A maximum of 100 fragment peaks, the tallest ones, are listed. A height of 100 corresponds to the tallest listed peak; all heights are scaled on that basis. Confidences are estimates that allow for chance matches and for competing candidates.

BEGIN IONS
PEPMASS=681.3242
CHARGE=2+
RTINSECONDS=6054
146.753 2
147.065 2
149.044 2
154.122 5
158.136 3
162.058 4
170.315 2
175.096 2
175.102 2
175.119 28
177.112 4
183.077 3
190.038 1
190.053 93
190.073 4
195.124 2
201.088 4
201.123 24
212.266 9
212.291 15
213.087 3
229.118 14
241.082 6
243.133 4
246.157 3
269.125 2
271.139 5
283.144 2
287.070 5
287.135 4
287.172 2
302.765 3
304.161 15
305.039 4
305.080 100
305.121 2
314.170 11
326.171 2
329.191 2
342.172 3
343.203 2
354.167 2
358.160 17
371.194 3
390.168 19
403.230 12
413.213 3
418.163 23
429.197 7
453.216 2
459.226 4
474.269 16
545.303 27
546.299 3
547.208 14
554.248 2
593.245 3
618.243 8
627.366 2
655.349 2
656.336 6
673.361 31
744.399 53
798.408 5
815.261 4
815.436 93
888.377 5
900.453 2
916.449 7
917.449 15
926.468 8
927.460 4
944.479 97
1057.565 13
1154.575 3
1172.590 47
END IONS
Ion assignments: 175.119 -> y1, 304.161 -> y2, 403.230 -> y3, 474.269 -> y4, 545.303 -> y5, 673.361 -> y6, 744.399 -> y7, 815.436 -> y8, 944.479 -> y9, 1057.565 -> y10, 1172.590 -> y11, 190.053 -> b1, 305.080 -> b2, 418.163 -> b3, 547.208 -> b4, 618.243 -> b5, 888.377 -> b8, 287.135 -> y2-NH3, 655.349 -> y6-H2O, 656.336 -> y6-NH3, 798.408 -> y8-NH3, 926.468 -> y9-H2O, 927.460 -> y9-NH3, 1154.575 -> y11-H2O, 241.082 -> b2-CH4SO, 287.070 -> b2-H2O, 354.167 -> b3-CH4SO, 554.248 -> b5-CH4SO, 162.058 -> a1, 390.168 -> a3, 183.077 -> EA-H2O internal, 201.088 -> EA internal, 201.123 -> DL-CO internal, 229.118 -> DL internal, 243.133 -> LE internal, 271.139 -> AAQ internal, 314.170 -> LEA internal, 358.160 -> DLE internal, 371.194 -> AAVE internal, 429.197 -> DLEA internal
Best candidate: (+42.01)-M(+15.99)DLEAAQAAVER (99%)
Formula: C55H92N16O22S
Monoisotopic mass: 1360.6293 Da
Precursor mass error: +3.4 ppm
Cleavages seen: 11 of 11
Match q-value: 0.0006
Protein match: Exportin-4 (CHLRE_09g404350v5, A0A2K3DCL6)
Order not fixed by the main ion series: none

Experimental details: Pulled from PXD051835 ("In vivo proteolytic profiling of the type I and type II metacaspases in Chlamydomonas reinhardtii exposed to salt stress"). The sample material stems from Chlamydomonas reinhardtii. Experimental condition: material: cells; extract: N-terminal peptides enriched by strong cation exchange; mix: wild type (light label) and metacaspase mutant (heavy label). The proteins had been digested by trypsin. Instrument and fragmentation method: Q Exactive HF, HCD.